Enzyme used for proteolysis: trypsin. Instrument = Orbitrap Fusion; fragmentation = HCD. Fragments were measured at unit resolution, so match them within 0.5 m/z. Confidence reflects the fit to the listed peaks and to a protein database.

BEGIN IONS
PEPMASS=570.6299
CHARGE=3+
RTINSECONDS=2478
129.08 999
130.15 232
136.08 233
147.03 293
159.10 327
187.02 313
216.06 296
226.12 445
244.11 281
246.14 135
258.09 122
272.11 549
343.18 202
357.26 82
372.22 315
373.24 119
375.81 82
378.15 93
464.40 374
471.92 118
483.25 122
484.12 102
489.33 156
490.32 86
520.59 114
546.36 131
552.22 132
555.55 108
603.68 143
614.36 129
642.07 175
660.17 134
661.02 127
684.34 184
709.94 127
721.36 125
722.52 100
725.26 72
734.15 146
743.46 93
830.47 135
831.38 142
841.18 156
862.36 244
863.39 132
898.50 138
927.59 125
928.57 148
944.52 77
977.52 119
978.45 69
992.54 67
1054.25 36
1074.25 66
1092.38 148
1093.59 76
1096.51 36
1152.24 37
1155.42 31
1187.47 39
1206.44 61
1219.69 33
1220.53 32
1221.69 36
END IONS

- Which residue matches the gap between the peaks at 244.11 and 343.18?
  Measured gap 99.07 versus residue mass 99.07: a match to valine (V).

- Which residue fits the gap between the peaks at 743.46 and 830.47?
  Difference 87.01, in line with serine (S) (residue mass 87.03).

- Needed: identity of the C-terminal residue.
  K (lysine).

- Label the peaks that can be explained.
  y1-H2O: 129.08
y1: 147.03
y3^2: 187.02
a2: 216.06
b2-H2O: 226.12
b2: 244.11
b3: 343.18
y3: 372.22
y4-H2O: 483.25
y8^2: 489.33
y5: 614.36
y11^2: 684.34
y12^2: 734.15
y6: 743.46
y7: 830.47
b7-H2O: 862.36
b7-H2O 13C: 863.39
y8: 977.52
y8 13C: 978.45
b9: 1096.51

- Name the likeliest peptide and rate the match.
  NEVFKDFSELEPKK
Certainty: 0.99

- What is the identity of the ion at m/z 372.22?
  The signal at m/z 372.22 corresponds to y3, namely the last 3 residues (PKK), charge 1+.

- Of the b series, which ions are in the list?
  b2, b3 and b9.